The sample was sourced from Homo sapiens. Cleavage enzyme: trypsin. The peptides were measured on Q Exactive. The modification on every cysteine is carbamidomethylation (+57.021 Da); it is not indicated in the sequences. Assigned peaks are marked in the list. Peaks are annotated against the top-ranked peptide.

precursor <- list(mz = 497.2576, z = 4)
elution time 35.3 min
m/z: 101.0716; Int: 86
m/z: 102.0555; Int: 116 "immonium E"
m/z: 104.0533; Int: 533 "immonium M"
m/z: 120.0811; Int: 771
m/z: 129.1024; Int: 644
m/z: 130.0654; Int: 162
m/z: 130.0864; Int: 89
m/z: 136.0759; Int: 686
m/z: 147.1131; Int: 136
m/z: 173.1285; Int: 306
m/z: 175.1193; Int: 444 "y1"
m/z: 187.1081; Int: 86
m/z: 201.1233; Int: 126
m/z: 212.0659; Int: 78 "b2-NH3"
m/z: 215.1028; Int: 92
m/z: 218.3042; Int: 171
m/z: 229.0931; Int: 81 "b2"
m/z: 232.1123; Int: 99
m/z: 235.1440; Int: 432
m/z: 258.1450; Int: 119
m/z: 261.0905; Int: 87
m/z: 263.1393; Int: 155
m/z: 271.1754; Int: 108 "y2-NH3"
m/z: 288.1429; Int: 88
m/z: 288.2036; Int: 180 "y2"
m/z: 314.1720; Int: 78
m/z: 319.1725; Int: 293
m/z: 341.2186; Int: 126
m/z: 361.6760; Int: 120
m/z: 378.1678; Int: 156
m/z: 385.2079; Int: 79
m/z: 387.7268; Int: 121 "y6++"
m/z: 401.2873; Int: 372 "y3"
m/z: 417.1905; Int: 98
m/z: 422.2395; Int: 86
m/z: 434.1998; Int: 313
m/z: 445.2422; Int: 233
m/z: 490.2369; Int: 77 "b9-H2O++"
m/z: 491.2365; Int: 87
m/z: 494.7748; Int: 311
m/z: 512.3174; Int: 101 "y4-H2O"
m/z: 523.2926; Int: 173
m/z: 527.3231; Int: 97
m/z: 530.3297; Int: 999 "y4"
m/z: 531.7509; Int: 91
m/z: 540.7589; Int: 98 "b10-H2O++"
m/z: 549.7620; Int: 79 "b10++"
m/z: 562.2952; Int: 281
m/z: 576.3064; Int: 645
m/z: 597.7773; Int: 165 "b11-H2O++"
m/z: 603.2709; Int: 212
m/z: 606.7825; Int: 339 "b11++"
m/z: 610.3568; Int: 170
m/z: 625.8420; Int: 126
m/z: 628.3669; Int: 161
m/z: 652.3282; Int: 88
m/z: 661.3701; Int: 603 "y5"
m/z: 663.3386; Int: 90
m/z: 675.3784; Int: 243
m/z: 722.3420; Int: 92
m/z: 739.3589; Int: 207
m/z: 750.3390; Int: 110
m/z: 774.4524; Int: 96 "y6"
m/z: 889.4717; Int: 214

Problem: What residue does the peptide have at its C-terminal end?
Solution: Arginine, R.

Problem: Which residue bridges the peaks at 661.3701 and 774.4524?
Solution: Spacing 113.0823 -> leucine or isoleucine (L/I), residue mass 113.0841.

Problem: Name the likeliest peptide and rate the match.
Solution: {"NNKDSHSLTTNIMEILR": "secure"}
Likely also present: MREWFSETFQK (3+, m/z 496.90): 147.1131 [y1]; 417.1905 [b3]; 422.2395 [y3]; 603.2709 [b4]; 652.3282 [y5]; 739.3589 [y6]; 750.3390 [b5]